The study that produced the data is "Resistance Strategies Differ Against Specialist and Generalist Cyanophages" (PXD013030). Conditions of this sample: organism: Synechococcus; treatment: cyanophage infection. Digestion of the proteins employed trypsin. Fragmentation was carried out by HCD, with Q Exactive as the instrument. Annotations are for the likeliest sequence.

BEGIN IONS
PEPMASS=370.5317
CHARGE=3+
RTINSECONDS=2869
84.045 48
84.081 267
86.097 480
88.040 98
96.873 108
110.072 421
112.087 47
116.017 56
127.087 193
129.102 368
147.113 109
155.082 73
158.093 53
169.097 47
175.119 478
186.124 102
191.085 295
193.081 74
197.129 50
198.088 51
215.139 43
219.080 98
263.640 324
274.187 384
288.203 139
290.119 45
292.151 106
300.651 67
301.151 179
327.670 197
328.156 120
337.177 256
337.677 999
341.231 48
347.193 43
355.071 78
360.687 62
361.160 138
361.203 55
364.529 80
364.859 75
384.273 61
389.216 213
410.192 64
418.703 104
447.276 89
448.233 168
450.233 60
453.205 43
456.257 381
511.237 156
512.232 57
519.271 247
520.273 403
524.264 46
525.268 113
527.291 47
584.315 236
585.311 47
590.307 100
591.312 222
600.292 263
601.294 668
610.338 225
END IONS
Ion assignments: y(1) 175.119, y(2) 274.187, y(3) 389.216, y(4)++ 263.640, y(5)++ 292.151, y(6)++ 327.670, b(3) 341.231, b(4) 456.257, b(5) 527.291, b(6) 584.315, b(8)++ 418.703, y(1)-NH3 158.093, b(8)-NH3++ 410.192, parent-H2O+++ 364.529, parent-NH3+++ 364.859, imm(L/I) 86.097, imm(D) 88.040, imm(H) 110.072, imm(R-NH3) 112.087
Likeliest peptide: RALDAGHDVR (confidence 99%)
Monoisotopic mass: 1108.5738 Da; Precursor mass error: -0.4 ppm; Share of listed intensity explained: 35%; Cleavages seen: 7 of 9; Observed mass: 1108.573 Da